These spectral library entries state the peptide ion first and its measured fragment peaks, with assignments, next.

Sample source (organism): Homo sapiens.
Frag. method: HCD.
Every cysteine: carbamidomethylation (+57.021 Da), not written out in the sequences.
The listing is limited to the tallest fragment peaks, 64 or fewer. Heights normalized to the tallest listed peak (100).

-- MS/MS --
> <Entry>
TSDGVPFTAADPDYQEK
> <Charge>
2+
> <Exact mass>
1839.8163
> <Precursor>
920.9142
peak_mz  intensity  ion
129.102  7  y1-H2O
147.113  5  y1
171.076  5  b2-H2O
189.087  7  b2
213.086  3  int. DP
216.098  6
217.134  16  int. PF-CO
243.133  8
244.129  9  int. TAA
245.129  11  int. PF
258.107  4  int. QE
258.145  7  y2-H2O
260.086  6  int. SDG
262.138  4
272.124  5  int. DGV
286.103  7  b3-H2O
304.114  7  b3
329.182  10
331.160  4
343.125  10  b4-H2O
346.176  10  int. PFT
358.159  5
359.157  8  int. SDGV
360.103  4
361.135  34  b4
397.172  4
414.200  6
415.183  6
417.212  4  int. PFTA
424.180  8
431.141  10
432.208  39  a5
442.192  18  b5-H2O
442.263  5
460.203  17  b5
488.249  4  int. PFTAA
492.230  5
504.208  4  int. PDYQ
567.276  16  y4
585.263  4
603.278  16  int. PFTAAD
633.248  6  int. PDYQE
682.306  8  y5
691.318  14  y12++
762.341  5
779.357  94  y6
791.857  12
792.358  17
815.353  5
841.386  5
863.398  4
894.385  14  y7
965.421  15  y8
978.422  4
1036.462  17  y9
1083.514  4
1137.507  25  y10
1150.541  6
1284.574  6  y11
1287.567  8
1363.614  5  y12-H2O
1381.628  100  y12
1400.637  6
1583.717  5
Est. probability: 99%

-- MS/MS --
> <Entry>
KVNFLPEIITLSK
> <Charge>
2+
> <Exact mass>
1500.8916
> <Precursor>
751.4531
peak_mz  intensity  ion
110.072  5
120.081  14  imm(F)
129.102  68  y1-H2O
147.113  9  y1
157.097  7
183.149  8
197.165  5
211.144  7  b2-NH3
214.118  6
215.138  6
228.170  7  b2
234.145  23  y2
261.161  6
262.118  6
270.181  21
318.181  9
324.232  8
325.188  6  b3-NH3
327.203  6
340.186  10  int. LPE
347.232  7  y3
361.187  15  int. VNF
372.227  5
375.203  12  int. NFL
389.253  6
426.272  5
429.254  6
432.262  8
446.280  9
448.277  15  y4
453.270  6  int. LPEI
456.221  6
457.240  42
460.256  6
465.740  9
471.299  6
474.273  8  int. VNFL
528.322  9
536.309  8
545.345  12
554.321  5  int. PEIIT
555.328  8
558.284  8
573.341  6
574.372  11  a5
585.338  5  b5-NH3
602.367  18  b5
645.335  8
742.938  5  prec-NH3++
828.461  6  b7
833.415  6
873.491  7
900.540  53  y8
912.459  5
930.468  100
941.549  9  b8
953.585  6
1013.626  13  y9
1075.597  7
1086.560  9
1160.681  6  y10
1274.735  17  y11
1373.813  6  y12
1374.794  5
Est. probability: 99%

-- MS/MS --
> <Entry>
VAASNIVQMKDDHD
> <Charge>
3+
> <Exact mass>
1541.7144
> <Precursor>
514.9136
peak_mz  intensity  ion
110.072  5  imm(H)
143.118  100  a2
152.071  6
159.077  4  int. AS
171.113  88  b2
187.108  26
197.129  6
200.140  9  int. NI-CO
202.083  14  int. SN
215.103  6
228.135  8  int. NI
242.151  9  b3
253.094  8  y2-H2O
267.150  4
271.104  21  y2
273.120  20  int. ASN
315.167  12  int. SNI
344.158  4  int. AASN
358.209  21
359.250  4
368.121  6  y3-H2O
386.132  22  y3
386.205  24  int. ASNI
414.237  4  int. SNIV
429.248  5
457.234  8
468.250  5
485.275  8
494.214  11  y8++
501.159  15  y4
531.289  8
532.296  8
539.284  5  b6-NH3
550.757  5  y9++
556.312  6  b6
599.267  4  y10-NH3++
606.298  4
607.780  10  y10++
620.296  7
627.260  4
629.251  17  y5
632.339  7
633.342  8
642.298  4
642.784  4  y11-NH3++
651.295  27  y11++
677.808  13  y12-H2O++
686.814  90  y12++
713.328  5  y13-H2O++
713.825  6  y13-NH3++
722.333  43  y13++
760.295  29  y6
804.377  5
812.400  14
813.402  15
854.390  6
870.343  11  y7-H2O
871.330  30  y7-NH3
873.318  4
888.355  24  y7
969.407  4  y8-H2O
987.421  51  y8
1100.508  5  y9
1102.527  7
Est. probability: 99%

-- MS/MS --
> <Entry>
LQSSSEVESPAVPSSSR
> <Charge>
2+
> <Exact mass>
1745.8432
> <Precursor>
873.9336
peak_mz  intensity  ion
131.119  8
139.399  1
154.631  2
161.244  1
174.630  1
186.923  1
225.125  4  b2-NH3
242.151  19  b2
269.131  2
313.024  2
329.184  2  b3
355.133  2
372.585  2
373.137  2
394.037  2
533.271  100  y5
613.793  2
619.271  3
625.813  11
632.336  2  y6
636.804  13
637.307  14
647.794  18
656.292  2
658.775  2
731.363  4  b7
800.430  38  y8
811.305  3
887.459  31  y9
998.509  3  y10-H2O
1016.506  41  y10
1115.569  22  y11
1182.364  3
1214.592  8  b12
1228.630  22
1231.657  3
1244.615  11  y12
1294.981  3
1331.659  8  y13
1418.708  3
1505.728  26  y15
1506.706  19
1507.730  7
Est. probability: 99%

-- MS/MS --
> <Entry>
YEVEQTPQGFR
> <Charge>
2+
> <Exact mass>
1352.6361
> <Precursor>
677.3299
peak_mz  intensity  ion
117.103  10
120.082  2  imm(F)
136.076  48  imm(Y)
136.086  2
175.120  12  y1
200.140  2
201.124  10  int. EV-CO
202.087  2
211.109  15  int. EV-H2O
213.089  2
228.135  71
229.119  11  int. EV
230.114  3  int. QT
240.099  3
265.120  66  a2
293.115  100  b2
294.953  3
302.663  2  y5++
311.170  2
313.025  2
341.149  3
341.219  13
357.178  9  int. VEQ
379.208  11  y3
384.190  2  int. TPQG
392.184  13  b3
401.218  9
410.239  2
428.253  8
432.752  2
464.231  12
493.236  3
507.267  2  y4
507.748  3
521.228  7  b4
522.764  2  y9-NH3++
539.747  2
540.253  3
587.297  3  y5-NH3
604.324  80  y5
619.322  4
628.339  2
649.279  3  b5
661.339  3
705.372  49  y6
715.377  16
750.329  6  b6
815.418  8  y7-H2O
816.413  10  y7-NH3
830.396  3
833.430  48  y7
842.518  3
927.457  75
944.461  8  y8-H2O
962.473  73  y8
996.465  2
1014.490  67
1043.530  3  y9-H2O
1044.522  7  y9-NH3
1061.543  62  y9
1078.489  6
1127.573  66
1190.591  9  y10
1238.605  3
Est. probability: 99%

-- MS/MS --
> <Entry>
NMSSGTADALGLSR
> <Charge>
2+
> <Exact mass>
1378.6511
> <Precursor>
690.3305
peak_mz  intensity  ion
116.071  2
125.071  4
129.102  2
141.065  2  int. GT-H2O
147.113  2
153.065  22
159.058  6
159.076  3  int. GT
161.092  2
170.092  100
171.076  6
175.070  2  int. SS
175.119  13  y1
181.060  7
198.087  3
199.108  2
201.069  3  int. MS-H2O
218.095  51  a2
219.079  3  int. MS
228.097  2
229.063  36  b2-NH3
245.125  3  y2-NH3
246.090  69  b2
248.159  3
258.108  2  int. ADA
262.150  19  y2
267.107  3
274.085  3
298.086  6
315.109  18  b3-H2O
316.095  7  b3-NH3
333.121  12  b3
338.144  9
346.174  2
356.154  3
375.232  3  y3
402.141  3  b4-H2O
432.255  51  y4
448.274  4
471.751  2  y10-H2O++
503.783  12
515.267  3  y11-H2O++
543.183  3
545.340  22  y5
559.290  5
616.377  78  y6
642.321  2
661.377  3
731.401  40  y7
741.391  3
802.440  27  y8
808.453  3
903.489  15  y9
909.497  2
942.497  3  y10-H2O
960.508  42  y10
1006.555  30
1029.540  11
1030.522  6  y11-NH3
1047.540  48  y11
1098.554  3
1116.555  17  y12-H2O
1134.572  81  y12
1397.604  2
Est. probability: 99%